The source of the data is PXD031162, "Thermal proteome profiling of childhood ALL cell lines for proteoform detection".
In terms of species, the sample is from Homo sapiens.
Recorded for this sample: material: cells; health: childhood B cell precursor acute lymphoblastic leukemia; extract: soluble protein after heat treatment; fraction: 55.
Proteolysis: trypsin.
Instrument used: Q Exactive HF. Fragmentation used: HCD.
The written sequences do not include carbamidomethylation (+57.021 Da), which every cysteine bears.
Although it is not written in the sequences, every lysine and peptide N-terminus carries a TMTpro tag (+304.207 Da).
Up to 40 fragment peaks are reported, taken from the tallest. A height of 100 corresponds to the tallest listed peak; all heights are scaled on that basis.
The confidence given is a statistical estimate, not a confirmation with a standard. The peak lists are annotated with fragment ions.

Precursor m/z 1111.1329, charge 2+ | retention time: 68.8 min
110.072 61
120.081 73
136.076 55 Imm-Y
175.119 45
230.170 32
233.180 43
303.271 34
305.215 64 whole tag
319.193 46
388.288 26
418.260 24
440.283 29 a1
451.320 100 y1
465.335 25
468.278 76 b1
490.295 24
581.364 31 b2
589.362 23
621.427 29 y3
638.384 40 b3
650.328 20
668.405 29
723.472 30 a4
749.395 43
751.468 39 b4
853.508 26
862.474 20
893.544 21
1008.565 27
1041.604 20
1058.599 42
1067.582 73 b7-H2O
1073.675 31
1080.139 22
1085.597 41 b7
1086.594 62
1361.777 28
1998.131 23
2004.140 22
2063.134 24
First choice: YLGLYGNPLSM[Oxidation]AGLK
How sure: confident
Runners-up: none
Modified residues: oxidation on M11; Molecular formula: C90[13C]14H167N19[15N]4O27S; Source protein: Leucine-rich repeat-containing protein 14 (LRRC14, Q15048); Organism: Homo sapiens; Precursor neutral mass: 2220.251 Da; Residues the ladder does not order: Y5-N7, P8-A12, G13-L14